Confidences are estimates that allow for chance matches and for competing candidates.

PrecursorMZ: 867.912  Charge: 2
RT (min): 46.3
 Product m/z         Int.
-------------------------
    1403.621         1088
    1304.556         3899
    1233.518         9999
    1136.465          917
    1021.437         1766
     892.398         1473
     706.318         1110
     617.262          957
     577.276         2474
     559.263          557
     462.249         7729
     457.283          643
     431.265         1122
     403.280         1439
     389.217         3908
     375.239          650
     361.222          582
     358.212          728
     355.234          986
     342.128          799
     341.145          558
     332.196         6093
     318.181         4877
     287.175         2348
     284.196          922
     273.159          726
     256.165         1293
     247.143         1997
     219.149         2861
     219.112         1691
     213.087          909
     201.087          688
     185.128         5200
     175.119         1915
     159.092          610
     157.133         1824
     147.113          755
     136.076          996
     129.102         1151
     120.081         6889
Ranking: {"IAFVAPDEWEN(+0.98)GMVR": "99%"}
Bonds covered: 11 of 14
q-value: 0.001
Neutral mass: 1733.809 Da
Order taken from the database: I1-A2, G12-V14
What each peak is:
1233.518 → y10
462.249 → y4
120.081 → imm(F)
332.196 → b3
185.128 → b2
318.181 → internal AFV
389.217 → internal AFVA
1304.556 → y11
219.149 → internal FV-CO
577.276 → y5
247.143 → internal FV
175.119 → y1
157.133 → a2
1021.437 → y8
219.112 → internal AF
892.398 → y7
431.265 → b4
706.318 → y6
1403.621 → y12
617.262 → y10^2
1136.465 → y9
213.087 → internal PD
342.128 → internal PDE
159.092 → imm(W)

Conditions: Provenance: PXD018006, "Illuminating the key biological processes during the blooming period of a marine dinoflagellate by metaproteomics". The sample derives from Prorocentrum donghaiense. Experimental condition: material: cells (field phytoplankton); setting: coastal sea, dinoflagellate bloom area; extract: tryptic peptides, high-pH reversed-phase fraction. The protease used was trypsin. Precursors were fragmented using HCD; instrument: Q Exactive HF.